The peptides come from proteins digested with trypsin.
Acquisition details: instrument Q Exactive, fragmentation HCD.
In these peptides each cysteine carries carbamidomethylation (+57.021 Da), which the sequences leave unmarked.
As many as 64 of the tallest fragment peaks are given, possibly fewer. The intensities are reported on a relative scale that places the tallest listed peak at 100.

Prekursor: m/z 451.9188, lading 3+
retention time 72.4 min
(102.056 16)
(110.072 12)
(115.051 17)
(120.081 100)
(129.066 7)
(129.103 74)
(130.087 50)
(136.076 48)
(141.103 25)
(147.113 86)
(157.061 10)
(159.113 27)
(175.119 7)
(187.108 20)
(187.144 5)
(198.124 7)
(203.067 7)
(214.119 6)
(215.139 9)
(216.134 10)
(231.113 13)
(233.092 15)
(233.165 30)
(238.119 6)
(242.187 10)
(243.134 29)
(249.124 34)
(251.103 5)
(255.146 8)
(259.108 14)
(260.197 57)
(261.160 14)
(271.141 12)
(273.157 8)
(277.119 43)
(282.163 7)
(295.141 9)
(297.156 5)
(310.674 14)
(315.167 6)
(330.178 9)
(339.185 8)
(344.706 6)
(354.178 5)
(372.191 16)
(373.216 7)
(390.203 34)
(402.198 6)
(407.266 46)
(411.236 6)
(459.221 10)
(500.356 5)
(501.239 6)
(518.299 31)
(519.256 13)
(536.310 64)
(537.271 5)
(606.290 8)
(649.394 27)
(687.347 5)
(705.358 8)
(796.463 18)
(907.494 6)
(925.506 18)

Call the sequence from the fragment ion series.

The precursor, m/z 451.9188 with charge state 3+, has neutral mass 1352.735 Da.

y fragments, read from the C-terminus, starting with one water and one proton (19.018):
y1 147.113: +128.095 = K
y2 260.197: +113.084 = L/I
y3 407.266: +147.069 = F
y4 536.310: +129.044 = E
y5 649.394: +113.084 = L/I
y6 796.463: +147.069 = F
y7 925.506: +129.043 = E
From the last y ion up to MH+: 428.24 = residues not identified by this step

b series from the N-terminal end, starting value H+ (1.007):
b2 187.108: +186.101 = a gap that could be S + V
b? 705.358: +518.250 = residues not identified by this step

Across the two ladders, b 187.108 to the complement of y 925.506: 242.14 = a gap that could be E + L/I, or K + N

The steps fix [186.101 Da][242.14 Da]EFLEFLK, where a mass stands for residues that they leave open. Mass does not tell L from I, so L stands for either.

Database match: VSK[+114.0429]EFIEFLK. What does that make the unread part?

VS accounts for the 186.101 gap (calc. 186.100).
K[+114.0429] accounts for the 242.14 gap (calc. 242.138).
Total: 1352.734 Da calculated, 1352.735 Da from the precursor.

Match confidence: 0.99
Peak annotations:
- y1, 147.11
- y2, 260.20
- y3, 407.27
- y4, 536.31
- y5, 649.39
- y6, 796.46
- y7, 925.51
- b2, 187.11
- b5, 705.36
- y1-H2O, 129.10
- y1-NH3, 130.09
- y2-H2O, 242.19
- y4-H2O, 518.30
- y7-H2O, 907.49
- b3-H2O, 411.24
- b5-H2O, 687.35
- a2, 159.11
- IE-CO internal, 215.14
- FI-CO internal, 233.17
- IE internal, 243.13
- EF-CO internal, 249.12
- EF-H2O internal, 259.11
- FI internal, 261.16
- EF internal, 277.12
- SK[+114.0429] internal, 330.18
- K[+114.0429]E-H2O internal, 354.18
- K[+114.0429]E internal, 372.19
- EFI internal, 390.20
- SK[+114.0429]E internal, 459.22
- K[+114.0429]EF internal, 519.26
- FIEF internal, 537.27
- SK[+114.0429]EF internal, 606.29
- E immonium, 102.06
- F immonium, 120.08